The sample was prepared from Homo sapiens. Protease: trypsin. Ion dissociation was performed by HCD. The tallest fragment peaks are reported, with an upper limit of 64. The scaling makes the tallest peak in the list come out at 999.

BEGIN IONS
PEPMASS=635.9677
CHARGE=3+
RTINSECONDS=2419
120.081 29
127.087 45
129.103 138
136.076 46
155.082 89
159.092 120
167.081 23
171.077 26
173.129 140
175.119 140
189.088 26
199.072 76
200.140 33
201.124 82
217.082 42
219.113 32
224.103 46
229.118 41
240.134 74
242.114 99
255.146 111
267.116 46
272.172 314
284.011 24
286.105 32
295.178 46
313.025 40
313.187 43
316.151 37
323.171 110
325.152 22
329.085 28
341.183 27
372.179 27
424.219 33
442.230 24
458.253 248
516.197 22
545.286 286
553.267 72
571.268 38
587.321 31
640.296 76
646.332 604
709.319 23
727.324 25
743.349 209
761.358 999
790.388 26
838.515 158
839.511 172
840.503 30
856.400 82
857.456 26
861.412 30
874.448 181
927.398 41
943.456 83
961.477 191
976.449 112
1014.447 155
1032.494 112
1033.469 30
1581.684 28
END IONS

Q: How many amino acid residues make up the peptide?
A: 18 residues.

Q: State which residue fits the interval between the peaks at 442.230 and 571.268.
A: Subtraction gives 129.038, which matches the residue mass of glutamate (E) (129.043).

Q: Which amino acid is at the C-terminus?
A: Arginine, i.e. R.

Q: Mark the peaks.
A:
- y1 +R, 175.119
- y2 +P, 272.172
- y3 +W, 458.253
- y4 +S, 545.286
- y5 +T, 646.332
- y6 +D, 761.358
- y7 +L, 874.448
- y8 +S, 961.477
- b2 +GP, 155.082
- b3 +S, 242.114
- b4 +V, 341.183
- b5 +T, 442.230
- b6 +E, 571.268
- y2-NH3, 255.146
- y6-H2O, 743.349
- y6-H2O²⁺, 372.179
- y8-H2O, 943.456
- b3-H2O, 224.103
- b4-H2O, 323.171
- b5-H2O, 424.219
- b6-H2O, 553.267
- b7-H2O, 640.296
- b8-H2O, 727.324
- b10-H2O, 927.398
- b11-H2O, 1014.447
- a2, 127.087
- a4, 313.187
- internal TS-H2O, 171.077
- internal VT-CO, 173.129
- internal TS, 189.088
- internal ES-H2O, 199.072
- internal VT, 201.124
- internal ES, 217.082
- internal LD, 229.118
- internal SLD, 316.151
- imm(W), 159.092

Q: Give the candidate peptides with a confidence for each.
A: GPSVTESSEASLDTSWPR
Confidence in the match: 0.99

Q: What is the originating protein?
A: Regulator of G-protein signaling 9 (RGS9, O75916), residues 550 to 567.

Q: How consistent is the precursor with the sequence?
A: With a calculated m/z of 635.9657, the error comes to +3.2 ppm.